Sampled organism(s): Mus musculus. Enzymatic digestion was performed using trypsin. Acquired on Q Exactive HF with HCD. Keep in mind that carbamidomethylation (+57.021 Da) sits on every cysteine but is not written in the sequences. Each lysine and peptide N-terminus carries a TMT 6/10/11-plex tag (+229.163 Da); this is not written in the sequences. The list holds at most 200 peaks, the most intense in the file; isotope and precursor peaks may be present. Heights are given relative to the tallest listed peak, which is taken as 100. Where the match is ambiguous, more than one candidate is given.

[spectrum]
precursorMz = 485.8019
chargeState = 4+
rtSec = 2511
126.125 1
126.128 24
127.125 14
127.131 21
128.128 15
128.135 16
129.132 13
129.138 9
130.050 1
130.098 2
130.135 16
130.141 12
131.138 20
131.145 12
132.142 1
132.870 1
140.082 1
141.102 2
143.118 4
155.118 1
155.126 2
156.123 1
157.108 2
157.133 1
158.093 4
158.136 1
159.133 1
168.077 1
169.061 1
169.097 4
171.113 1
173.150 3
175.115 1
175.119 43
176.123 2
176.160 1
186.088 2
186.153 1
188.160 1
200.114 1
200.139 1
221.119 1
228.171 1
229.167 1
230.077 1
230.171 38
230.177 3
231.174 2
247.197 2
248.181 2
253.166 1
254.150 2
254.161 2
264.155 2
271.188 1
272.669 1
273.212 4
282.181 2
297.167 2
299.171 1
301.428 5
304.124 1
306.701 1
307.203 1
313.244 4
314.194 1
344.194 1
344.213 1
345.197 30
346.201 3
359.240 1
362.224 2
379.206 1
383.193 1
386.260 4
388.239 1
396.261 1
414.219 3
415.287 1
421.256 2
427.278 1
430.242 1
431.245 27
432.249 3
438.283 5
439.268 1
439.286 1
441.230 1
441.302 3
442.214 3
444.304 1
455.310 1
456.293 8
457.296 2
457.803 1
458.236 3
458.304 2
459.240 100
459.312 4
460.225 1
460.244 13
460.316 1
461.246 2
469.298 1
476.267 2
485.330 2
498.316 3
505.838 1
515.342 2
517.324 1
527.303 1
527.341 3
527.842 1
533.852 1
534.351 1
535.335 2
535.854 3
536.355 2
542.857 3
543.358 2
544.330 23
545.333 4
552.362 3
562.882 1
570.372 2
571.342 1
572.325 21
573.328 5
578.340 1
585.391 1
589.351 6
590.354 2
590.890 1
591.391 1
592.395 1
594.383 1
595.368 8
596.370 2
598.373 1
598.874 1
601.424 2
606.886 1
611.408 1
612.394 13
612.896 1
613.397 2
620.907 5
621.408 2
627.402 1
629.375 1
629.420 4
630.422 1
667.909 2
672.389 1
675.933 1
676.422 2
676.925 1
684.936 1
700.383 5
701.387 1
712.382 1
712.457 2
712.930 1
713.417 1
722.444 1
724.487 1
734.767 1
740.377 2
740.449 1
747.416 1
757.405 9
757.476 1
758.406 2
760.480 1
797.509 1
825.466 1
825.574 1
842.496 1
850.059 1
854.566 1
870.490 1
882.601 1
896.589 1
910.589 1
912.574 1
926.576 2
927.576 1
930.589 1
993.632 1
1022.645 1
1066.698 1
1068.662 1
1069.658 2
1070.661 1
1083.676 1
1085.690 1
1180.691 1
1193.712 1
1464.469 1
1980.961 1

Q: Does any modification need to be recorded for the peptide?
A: No reportable modification.

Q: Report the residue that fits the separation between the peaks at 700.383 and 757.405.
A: Taking the difference yields 57.022, in agreement with glycine (G), residue mass 57.021.

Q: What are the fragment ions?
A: 126.125 reporter ion, 126.128 reporter ion, 127.125 reporter ion, 127.131 reporter ion, 128.128 reporter ion, 128.135 reporter ion, 129.132 reporter ion, 129.138 reporter ion, 130.135 reporter ion, 130.141 reporter ion, 131.138 reporter ion, 131.145 reporter ion, 132.142 reporter ion isotope, 141.102 internal PA-CO, 143.118 internal GI-CO, 157.108 y1-H2O, 158.093 y1-NH3, 169.097 internal PA, 171.113 internal GI, 175.119 y1, 176.123 y1 isotope, 186.088 internal QG, 230.171 tag ion, 231.174 tag ion isotope, 282.181 internal PAI, 299.171 internal IQG, 306.701 y5^2+, 307.203 y5^2+ isotope, 314.194 y2-NH3, 345.197 b1, 346.201 b1 isotope, 427.278 y3-NH3, 431.245 a2, 432.249 a2 isotope, 438.283 internal PAIR, 439.286 internal PAIR isotope, 441.230 b2-H2O, 441.302 internal TK-H2O, 442.214 b2-NH3, 444.304 y3, 459.240 b2, 459.312 internal TK, 460.244 b2 isotope, 460.316 internal TK isotope, 461.246 b2 2nd isotope, 498.316 y4-NH3, 515.342 y4, 527.341 y7-NH3^2+, 527.842 y7-NH3^2+ isotope, 535.854 y7^2+, 536.355 y7^2+ isotope, 544.330 a3, 545.333 a3 isotope, 572.325 b3, 573.328 b3 isotope, 595.368 y5-NH3, 596.370 y5-NH3 isotope, 612.394 y5, 613.397 y5 isotope, 620.907 y9^2+, 621.408 y9^2+ isotope, 627.402 internal TKPA, 629.420 internal GITK, 630.422 internal GITK isotope, 672.389 a4, 675.933 y10-H2O^2+, 676.422 y10-NH3^2+, 676.925 y10-NH3^2+ isotope, 684.936 y10^2+, 700.383 b4, 701.387 b4 isotope, 740.377 b5-NH3, 757.405 b5, 758.406 b5 isotope, 842.496 a6, 870.490 b6

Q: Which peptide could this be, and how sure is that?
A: DNIQGITKPAIRR (confidence 0.99)

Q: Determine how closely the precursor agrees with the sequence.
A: Compared with the calculated m/z (485.8006), the error amounts to +2.7 ppm.

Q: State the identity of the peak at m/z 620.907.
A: m/z 620.907 corresponds to y9^2+, i.e. the last 9 residues (GITKPAIRR), charge 2+.